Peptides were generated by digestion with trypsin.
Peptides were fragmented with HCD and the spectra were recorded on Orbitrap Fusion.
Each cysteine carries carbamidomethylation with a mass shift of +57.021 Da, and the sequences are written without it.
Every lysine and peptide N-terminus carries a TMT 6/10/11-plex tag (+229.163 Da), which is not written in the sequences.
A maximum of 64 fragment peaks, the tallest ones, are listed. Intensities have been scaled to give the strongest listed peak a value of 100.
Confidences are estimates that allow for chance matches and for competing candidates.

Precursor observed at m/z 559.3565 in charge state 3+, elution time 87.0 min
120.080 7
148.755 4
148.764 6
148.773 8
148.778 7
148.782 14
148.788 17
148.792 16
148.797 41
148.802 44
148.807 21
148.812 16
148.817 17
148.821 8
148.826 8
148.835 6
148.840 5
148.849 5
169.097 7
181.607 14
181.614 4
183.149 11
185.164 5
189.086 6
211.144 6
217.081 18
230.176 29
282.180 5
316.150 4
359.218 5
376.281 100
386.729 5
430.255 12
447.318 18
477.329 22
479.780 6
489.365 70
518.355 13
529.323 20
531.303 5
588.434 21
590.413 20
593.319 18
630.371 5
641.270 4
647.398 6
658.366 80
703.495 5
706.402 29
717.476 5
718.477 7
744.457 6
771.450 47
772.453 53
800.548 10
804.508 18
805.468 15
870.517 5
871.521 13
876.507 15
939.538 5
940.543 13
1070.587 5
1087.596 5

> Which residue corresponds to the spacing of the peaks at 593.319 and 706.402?
Observed 113.083, residue mass 113.084, matched to leucine or isoleucine (L/I).

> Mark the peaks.
376.281 [y1], 477.329 [y2], 590.413 [y3], 593.319 [b3], 703.495 [y4], 706.402 [b4], 800.548 [y5], 805.468 [b5], 876.507 [b6]

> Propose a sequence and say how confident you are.
- AYELVAPILTK	near certain